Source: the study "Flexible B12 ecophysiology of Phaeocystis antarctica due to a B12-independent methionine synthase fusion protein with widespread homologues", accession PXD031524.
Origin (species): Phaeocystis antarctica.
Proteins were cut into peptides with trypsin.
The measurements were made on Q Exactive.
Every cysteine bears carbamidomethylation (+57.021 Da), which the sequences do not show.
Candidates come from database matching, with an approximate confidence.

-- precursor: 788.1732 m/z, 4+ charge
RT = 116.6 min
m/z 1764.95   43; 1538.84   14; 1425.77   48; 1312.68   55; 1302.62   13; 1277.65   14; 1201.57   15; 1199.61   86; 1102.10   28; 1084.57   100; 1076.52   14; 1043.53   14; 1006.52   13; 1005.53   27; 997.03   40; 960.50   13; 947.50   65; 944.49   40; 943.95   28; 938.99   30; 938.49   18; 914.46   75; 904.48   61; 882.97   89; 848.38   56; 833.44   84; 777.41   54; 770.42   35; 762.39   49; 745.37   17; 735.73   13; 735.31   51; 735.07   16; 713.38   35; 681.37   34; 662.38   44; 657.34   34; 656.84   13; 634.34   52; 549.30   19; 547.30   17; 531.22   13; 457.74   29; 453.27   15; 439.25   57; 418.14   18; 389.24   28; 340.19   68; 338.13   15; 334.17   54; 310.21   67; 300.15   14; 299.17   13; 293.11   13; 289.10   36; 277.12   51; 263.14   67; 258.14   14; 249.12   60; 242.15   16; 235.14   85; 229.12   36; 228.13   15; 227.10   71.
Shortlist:
#1 ICQEFGLVPIVEPEILIDGIHDITTTAR [99%]
Calculated monoisotopic mass: 3148.6478 Da | Matched intensity: 63% | Backbone bonds with an ion: 16 of 27 | Source protein: Fructose-bisphosphate aldolase (PANT1444_LOCUS15377, A0A7S0EZV7) | Protein positions: 181-208 | Organism: Phaeocystis antarctica | Stretches of unproven order: I1-E4, F5-G6, P9-I10, P13-E14, G19-I20, T24-R28
Annotated peaks:
m/z 1764.95   43 y16; 1538.84   14 y14; 1425.77   48 y13; 1312.68   55 y12; 1302.62   13 unassigned; 1277.65   14 unassigned; 1201.57   15 unassigned; 1199.61   86 y11; 1102.10   28 y20++; 1084.57   100 y10; 1076.52   14 unassigned; 1043.53   14 unassigned; 1006.52   13 unassigned; 1005.53   27 unassigned; 997.03   40 y18++; 960.50   13 unassigned; 947.50   65 y17++; 944.49   40 unassigned; 943.95   28 unassigned; 938.99   30 y17-NH3++; 938.49   18 y17-H2O++; 914.46   75 y8; 904.48   61 unassigned; 882.97   89 y16++; 848.38   56 b7; 833.44   84 unassigned; 777.41   54 y7; 770.42   35 unassigned; 762.39   49 unassigned; 745.37   17 unassigned; 735.73   13 unassigned; 735.31   51 b6; 735.07   16 y20+++; 713.38   35 y13++; 681.37   34 int(PEILID); 662.38   44 y6; 657.34   34 unassigned; 656.84   13 y12++; 634.34   52 unassigned; 549.30   19 y5; 547.30   17 unassigned; 531.22   13 b4; 457.74   29 y8++; 453.27   15 int(PEIL); 439.25   57 int(PIVE); 418.14   18 int(CQE); 389.24   28 unassigned; 340.19   68 int(PEI); 338.13   15 unassigned; 334.17   54 unassigned; 310.21   67 int(LVP); 300.15   14 unassigned; 299.17   13 unassigned; 293.11   13 unassigned; 289.10   36 int(CQ); 277.12   51 int(EF); 263.14   67 unassigned; 258.14   14 unassigned; 249.12   60 int(EF-CO); 242.15   16 unassigned; 235.14   85 unassigned; 229.12   36 int(VE); 228.13   15 unassigned; 227.10   71 int(EP).